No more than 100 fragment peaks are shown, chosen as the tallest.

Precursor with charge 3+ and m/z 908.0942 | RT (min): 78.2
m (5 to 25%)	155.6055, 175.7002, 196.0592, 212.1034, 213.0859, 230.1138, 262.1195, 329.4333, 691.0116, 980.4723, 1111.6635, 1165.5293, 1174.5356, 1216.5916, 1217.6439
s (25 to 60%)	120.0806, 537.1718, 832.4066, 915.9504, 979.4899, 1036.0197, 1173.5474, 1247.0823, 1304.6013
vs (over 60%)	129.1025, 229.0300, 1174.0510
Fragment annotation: 230.1138 [y2], 832.4066 [b7], 979.4899 [b17(2+)], 1036.0197 [b18(2+)], 1173.5474 [b20(2+)], 1247.0823 [b21(2+)], 212.1034 [y2-H2O], 213.0859 [y2-NH3], 120.0806 [immonium F], 1174.0510 [b20(2+) M+1]
Top hit: KESKEETPGTEWEKVAQLC(+57.02)DFNP (0.90)
Modified residues: carbamidomethylation on C19
Elemental formula: C118H180N30O42S
Calculated mass: 2721.2592 Da
Precursor error: +0.6 ppm
Intensity explained: 43%
Bond coverage: 5 of 22
Order taken from the database: K1-T7, P8-Q17, C19-D20, N22-P23

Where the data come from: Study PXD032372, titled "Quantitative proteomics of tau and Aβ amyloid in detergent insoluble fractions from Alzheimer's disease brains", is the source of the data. Biological source: Homo sapiens. The sample: material: frontal cortex; clinical group: Alzheimer's disease. Enzyme: Lys-N. MS2 spectra: HCD, acquired on Orbitrap Eclipse.